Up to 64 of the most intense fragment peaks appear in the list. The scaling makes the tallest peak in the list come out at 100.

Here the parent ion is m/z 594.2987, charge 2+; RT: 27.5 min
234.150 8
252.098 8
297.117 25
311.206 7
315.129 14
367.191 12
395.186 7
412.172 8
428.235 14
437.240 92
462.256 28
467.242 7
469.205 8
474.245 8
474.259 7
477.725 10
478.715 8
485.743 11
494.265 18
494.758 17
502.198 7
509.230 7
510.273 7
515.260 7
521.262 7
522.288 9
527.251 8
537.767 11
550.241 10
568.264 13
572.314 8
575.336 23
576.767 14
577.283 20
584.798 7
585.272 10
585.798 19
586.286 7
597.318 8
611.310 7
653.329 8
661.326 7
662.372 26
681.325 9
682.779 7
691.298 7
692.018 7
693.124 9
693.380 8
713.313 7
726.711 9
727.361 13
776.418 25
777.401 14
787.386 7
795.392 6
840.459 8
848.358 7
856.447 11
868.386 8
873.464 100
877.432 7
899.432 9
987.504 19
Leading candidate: EANPNSIDLSK
Conf.: very strong
Monoisotopic mass: 1186.5830 Da; Mass error: -0.1 ppm; Backbone bonds with an ion: 6 of 10; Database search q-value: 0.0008; Precursor neutral mass: 1186.583 Da; Order taken from the database: E1-A2, D8-K11
Fragment assignments: 297.12: b3-H2O, 315.13: b3, 428.24: y8-H2O²⁺, 437.24: y8²⁺, 462.26: y4, 485.74: y9-NH3²⁺, 494.27: y9²⁺, 521.26: y10-NH3²⁺, 575.34: y5, 662.37: y6, 776.42: y7, 856.45: y8-NH3, 873.46: y8, 987.50: y9

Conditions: The sample comes from Phocaeicola dorei CL02T00C15. The peptides come from proteins digested with trypsin. The data come from timsTOF Pro.